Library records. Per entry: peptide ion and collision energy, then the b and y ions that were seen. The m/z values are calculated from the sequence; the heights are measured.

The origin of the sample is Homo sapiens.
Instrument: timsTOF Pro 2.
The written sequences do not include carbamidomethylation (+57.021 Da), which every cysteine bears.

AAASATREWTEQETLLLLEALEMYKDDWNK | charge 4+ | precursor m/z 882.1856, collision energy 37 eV
940.977:100[y15²⁺] 997.519:96[y16²⁺] 944.458:76[b9] 651.807:65[b12²⁺] 1048.043:65[y17²⁺] 766.852:63[b14²⁺] 614.769:61[y9²⁺] 827.893:60[y13²⁺] 1302.607:60[b12] 523.257:58[b10²⁺]
261.156:57[y2] 758.379:57[b8] 884.435:56[y14²⁺] 1176.593:55[y19²⁺] 879.936:54[b16²⁺] 1057.542:53[b19²⁺] 968.447:50[y7] 677.289:47[y5] 771.351:46[y12²⁺] 706.829:44[y11²⁺]
1045.506:44[b10] 629.337:42[b7] 447.235:41[y3] 1174.549:39[b11] 1241.115:39[y20²⁺] 1112.564:37[y18²⁺] 716.329:37[b13²⁺] 301.151:35[b4] 671.311:35[y10²⁺] 805.384:34[y6]
562.262:33[y4] 1412.651:32[y11] 823.394:32[b15²⁺] 936.479:32[b17²⁺] 472.733:31[b9²⁺] 1099.488:31[y8] 372.188:23[b5] 1532.698:20[b14] 1431.650:9[b13]

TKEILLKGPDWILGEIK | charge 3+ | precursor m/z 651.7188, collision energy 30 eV
883.561:100[b8] 548.324:90[b10²⁺] 698.445:76[b6] 585.361:69[b5] 862.503:63[y15²⁺] 741.440:60[y13²⁺] 359.193:53[b3] 559.345:49[y5] 847.480:45[b15²⁺] 858.508:34[y7]
684.898:23[y12²⁺] 797.982:15[y14²⁺] 1095.641:6[b10]

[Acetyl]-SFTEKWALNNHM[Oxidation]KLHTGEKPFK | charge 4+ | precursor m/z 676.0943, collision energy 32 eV
823.393:100[b13²⁺] 472.253:91[y8²⁺] 1056.584:76[y9] 685.828:74[b11²⁺] 759.346:63[b12²⁺] 1034.033:57[y17²⁺] 879.935:47[b14²⁺] 1370.649:43[b11] 943.500:42[y8] 734.890:33[y12²⁺]

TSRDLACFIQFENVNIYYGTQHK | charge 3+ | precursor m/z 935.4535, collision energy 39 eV
670.327:100[b11²⁺] 402.687:82[b7²⁺] 954.967:82[b16²⁺] 476.221:77[b8²⁺] 806.891:74[y13²⁺] 841.404:74[b14²⁺] 505.259:70[y8²⁺] 570.299:67[y5] 532.763:65[b9²⁺] 733.363:63[y6]
804.367:58[b7] 1036.499:55[b17²⁺] 562.280:49[y9²⁺] 596.793:48[b10²⁺] 513.278:46[y4] 896.426:46[y7] 1339.646:42[b11] 1123.553:42[y9] 733.357:41[y12²⁺] 1009.510:37[y8]
644.336:34[b6] 898.425:33[b15²⁺] 1192.578:29[b10] 1465.707:26[y12] 1222.621:24[y10] 1336.664:21[y11] 951.435:20[b8] 573.299:15[b5] 1468.689:15[b12] 1064.519:7[b9]
412.230:5[y3]

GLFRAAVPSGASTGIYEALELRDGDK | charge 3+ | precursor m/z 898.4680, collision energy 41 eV
654.825:100[y11²⁺] 473.254:88[y8²⁺] 514.288:78[b11²⁺] 573.293:77[y10²⁺] 897.947:72[y17²⁺] 989.989:68[y19²⁺] 715.425:64[b7] 790.402:61[y14²⁺] 1385.754:59[b15] 616.357:56[b6]
636.838:55[b14²⁺] 1027.568:55[b11] 1188.121:54[b23²⁺] 945.500:53[y8] 899.510:52[b9] 1308.643:51[y11] 832.416:51[y7] 956.531:50[b10] 1215.648:49[b13] 1145.580:47[y10]
319.161:37[y3] 1114.600:36[b12] 434.188:34[y4] 1016.537:27[y9] 1188.611:14[y23²⁺] 874.952:6[b18²⁺]

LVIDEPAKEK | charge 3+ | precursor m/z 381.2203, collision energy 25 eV
572.340:100[y5] 475.287:88[y4] 816.410:62[y7] 514.785:57[y9²⁺] 465.251:56[y8²⁺] 286.674:52[y5²⁺] 701.383:45[y6] 929.494:41[y8] 276.155:41[y2] 404.250:39[y3]

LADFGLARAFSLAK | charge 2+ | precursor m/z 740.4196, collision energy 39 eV
1262.689:100[b12] 844.468:96[b8] 1333.726:94[b13] 300.155:90[b3] 418.266:89[y4] 504.245:88[b5] 863.510:86[y8] 976.594:77[y9] 1295.711:77[y12] 636.372:72[y6]
1062.573:69[b10] 617.329:64[b6] 1366.748:64[y13] 792.473:60[y7] 565.334:58[y5] 1180.684:57[y11] 688.366:56[b7] 1033.615:52[y10] 1149.605:52[b11] 447.224:42[b4]
915.505:38[b9]

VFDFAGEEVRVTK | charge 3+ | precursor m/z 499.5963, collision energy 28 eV
625.822:100[y11²⁺] 494.775:86[y9²⁺] 568.309:80[y10²⁺] 699.357:57[y12²⁺] 459.256:51[y8²⁺] 731.441:49[y6] 988.542:46[y9] 1135.611:40[y10] 860.484:40[y7] 917.505:38[y8]
362.171:37[b3] 602.398:37[y5] 503.330:27[y4] 1250.638:17[y11]

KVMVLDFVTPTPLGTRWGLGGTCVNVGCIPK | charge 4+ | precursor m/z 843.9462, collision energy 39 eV
966.483:100[y18²⁺] 833.459:97[b7] 1244.148:96[b23²⁺] 686.391:92[b6] 1170.601:90[y22²⁺] 466.767:88[b8²⁺] 616.341:83[b11²⁺] 517.291:79[b9²⁺] 1071.551:74[y20²⁺] 1033.575:72[b9]
721.410:69[b13²⁺] 673.370:68[y6] 565.818:67[b10²⁺] 523.760:64[y9²⁺] 574.284:62[y10²⁺] 517.280:62[y4] 1221.125:62[y23²⁺] 574.302:59[y5] 1023.025:58[y19²⁺] 1428.749:56[b27²⁺]
937.972:55[y17²⁺] 571.364:53[b5] 886.482:52[y8] 1231.676:49[b11] 932.527:49[b8] 800.444:47[b15²⁺] 1000.045:46[b18²⁺] 787.413:41[y7] 1046.512:39[y9] 1350.704:36[b25²⁺]
359.211:31[b3] 1122.075:31[y21²⁺] 716.358:14[y14²⁺] 458.280:14[b4]

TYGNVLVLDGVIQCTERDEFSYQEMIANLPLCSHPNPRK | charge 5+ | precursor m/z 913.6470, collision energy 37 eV
874.458:100[y15²⁺] 752.396:65[y13²⁺] 716.878:60[y12²⁺] 603.314:56[y10²⁺] 808.938:52[y14²⁺] 1003.009:49[y17²⁺] 1155.557:46[b20²⁺] 1082.023:43[b19²⁺] 535.251:36[b5] 648.335:34[b6]
747.404:31[b7] 514.310:31[y4] 1205.621:31[y10] 860.488:30[b8] 959.988:30[b17²⁺] 1199.073:29[b21²⁺] 975.515:29[b9] 748.421:27[y6] 1084.541:26[y18²⁺] 1108.568:26[y9]
938.980:26[y16²⁺] 436.183:24[b4] 1201.591:23[y20²⁺] 659.856:23[y11²⁺] 1409.155:22[b24²⁺] 611.362:21[y5] 835.453:15[y7] 1131.604:11[b11] 1531.218:7[b26²⁺] 1280.605:6[b22²⁺]
1344.634:6[b23²⁺]

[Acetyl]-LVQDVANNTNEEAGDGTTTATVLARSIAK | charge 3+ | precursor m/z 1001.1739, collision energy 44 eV
1167.580:100[y23²⁺] 479.806:82[y9²⁺] 881.471:79[y18²⁺] 1003.013:79[y20²⁺] 695.407:77[y14²⁺] 515.324:74[y10²⁺] 574.367:70[y5] 752.920:66[y15²⁺] 781.431:66[y16²⁺] 1310.146:60[y26²⁺]
498.256:58[b4] 1110.559:57[y22²⁺] 1423.710:53[y28²⁺] 597.324:48[b5] 1053.537:48[y21²⁺] 1252.633:46[y25²⁺] 958.604:44[y9] 1203.099:43[y24²⁺] 1374.176:41[y27²⁺] 668.361:36[b6]
1111.538:30[b10] 1389.806:26[y14] 1292.628:25[b25²⁺] 645.404:25[y6] 383.229:22[b3] 758.488:16[y7] 857.557:15[y8]

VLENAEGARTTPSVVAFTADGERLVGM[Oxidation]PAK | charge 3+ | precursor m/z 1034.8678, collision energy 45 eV
762.904:100[b15²⁺] 537.292:94[y10²⁺] 1292.672:93[b25²⁺] 754.382:89[y14²⁺] 888.969:80[y17²⁺] 594.806:75[y11²⁺] 932.485:51[y18²⁺] 1195.628:7[y23²⁺]

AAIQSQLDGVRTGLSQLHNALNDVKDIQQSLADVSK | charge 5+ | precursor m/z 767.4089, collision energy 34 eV
1659.855:100[y15] 384.224:98[b4] 773.410:83[y14²⁺] 715.896:77[y13²⁺] 719.393:61[y7] 448.240:53[y4] 975.511:47[y9] 830.431:46[y15²⁺] 847.452:34[y8]